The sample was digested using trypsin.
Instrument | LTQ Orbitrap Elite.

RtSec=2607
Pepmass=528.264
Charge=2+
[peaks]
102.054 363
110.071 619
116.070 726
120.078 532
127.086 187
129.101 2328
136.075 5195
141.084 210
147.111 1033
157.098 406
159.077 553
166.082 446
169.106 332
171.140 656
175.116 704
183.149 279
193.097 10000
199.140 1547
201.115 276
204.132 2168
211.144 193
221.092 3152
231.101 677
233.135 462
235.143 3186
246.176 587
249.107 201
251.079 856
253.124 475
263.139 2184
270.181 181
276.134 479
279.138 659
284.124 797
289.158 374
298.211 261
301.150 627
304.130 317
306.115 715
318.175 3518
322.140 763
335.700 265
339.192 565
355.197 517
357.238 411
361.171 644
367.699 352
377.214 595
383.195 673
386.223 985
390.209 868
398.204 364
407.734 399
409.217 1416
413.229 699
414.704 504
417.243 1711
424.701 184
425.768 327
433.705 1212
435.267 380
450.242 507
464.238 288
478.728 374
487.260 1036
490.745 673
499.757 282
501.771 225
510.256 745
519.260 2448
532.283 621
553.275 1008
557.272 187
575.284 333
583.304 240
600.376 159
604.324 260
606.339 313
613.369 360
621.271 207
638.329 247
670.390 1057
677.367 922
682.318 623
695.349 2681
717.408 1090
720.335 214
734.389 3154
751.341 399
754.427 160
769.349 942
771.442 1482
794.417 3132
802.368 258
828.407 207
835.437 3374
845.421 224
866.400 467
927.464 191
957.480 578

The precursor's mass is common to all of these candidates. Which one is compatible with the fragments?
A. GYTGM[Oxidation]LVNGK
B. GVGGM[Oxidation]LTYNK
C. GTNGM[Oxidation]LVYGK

GYTGM[Oxidation]LVNGK, labeled A. The matched b and y ions number 12 for A, 3 for B and 4 for C.

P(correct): 99%
Fragment assignments: {"136.075": "Imm-Y", "147.111": "y1", "159.077": "TG internal", "193.097": "a2", "204.132": "y2", "221.092": "b2", "301.150": "y3-NH3", "304.130": "b3-H2O", "318.175": "y3", "322.140": "b3", "335.700": "y7-CH4SO²⁺", "339.192": "y6²⁺", "367.699": "y7²⁺", "409.217": "y8-H2O²⁺", "417.243": "y4", "490.745": "y9-H2O²⁺", "499.757": "y9²⁺", "519.260": "prec-H2O²⁺", "575.284": "b6-CH4SO", "613.369": "y6-CH4SO", "621.271": "b6-H2O", "670.390": "y7-CH4SO", "677.367": "y6", "720.335": "b7-H2O", "734.389": "y7", "771.442": "y8-CH4SO", "835.437": "y8", "845.421": "b9-CH4SO"}
Likely also present: VYVGQTYAR/2 at m/z 528.78, with b2 263.139, y5 638.329, y6 695.349, y7 794.417, y8 957.480